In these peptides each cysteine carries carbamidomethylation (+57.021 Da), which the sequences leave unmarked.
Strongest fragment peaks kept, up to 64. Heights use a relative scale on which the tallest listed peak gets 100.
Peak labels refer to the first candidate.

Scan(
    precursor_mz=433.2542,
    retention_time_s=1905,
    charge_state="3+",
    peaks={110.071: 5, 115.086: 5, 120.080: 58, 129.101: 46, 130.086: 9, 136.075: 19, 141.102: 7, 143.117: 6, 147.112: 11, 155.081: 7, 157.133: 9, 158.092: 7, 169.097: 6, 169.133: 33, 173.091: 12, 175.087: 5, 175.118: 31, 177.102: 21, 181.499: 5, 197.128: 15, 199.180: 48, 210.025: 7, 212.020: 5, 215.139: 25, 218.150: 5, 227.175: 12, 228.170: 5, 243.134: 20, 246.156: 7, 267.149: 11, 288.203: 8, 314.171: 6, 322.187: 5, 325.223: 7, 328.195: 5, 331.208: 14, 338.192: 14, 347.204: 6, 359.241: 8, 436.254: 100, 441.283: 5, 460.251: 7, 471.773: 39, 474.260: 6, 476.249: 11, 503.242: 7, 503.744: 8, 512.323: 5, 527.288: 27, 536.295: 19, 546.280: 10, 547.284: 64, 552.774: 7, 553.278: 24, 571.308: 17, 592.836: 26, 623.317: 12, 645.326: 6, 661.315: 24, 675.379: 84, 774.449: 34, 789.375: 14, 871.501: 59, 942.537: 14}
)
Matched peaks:
175.118 → y_1
331.208 → y_3
460.251 → y_4
547.284 → y_5
675.379 → y_6
338.192 → y_6^2+
774.449 → y_7
871.501 → y_8
436.254 → y_8^2+
942.537 → y_9
471.773 → y_9^2+
536.295 → y_10^2+
592.836 → y_11^2+
227.175 → b_2
158.092 → y_1-NH3
527.288 → y_10-H2O^2+
199.180 → a_2
141.102 → internal-AP-CO
169.097 → internal-AP
169.133 → internal-PV-CO
197.128 → internal-PV
215.139 → internal-LE-CO
228.170 → internal-VK
243.134 → internal-LE
314.171 → internal-LEA
325.223 → internal-PVK
Call: ILEAPVKSEGVR
Est. probability: 99%
Mods: none | Mass error: +0.5 ppm | Share of listed intensity explained: 62% | Bonds covered: 10 of 11 | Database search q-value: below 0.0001 | Residues the ladder does not order: G10-V11

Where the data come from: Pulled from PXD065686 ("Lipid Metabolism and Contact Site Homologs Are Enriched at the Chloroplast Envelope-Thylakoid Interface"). The specimen is from Lathyrus oleraceus. The digestion used trypsin. The measurements were made on Orbitrap Eclipse.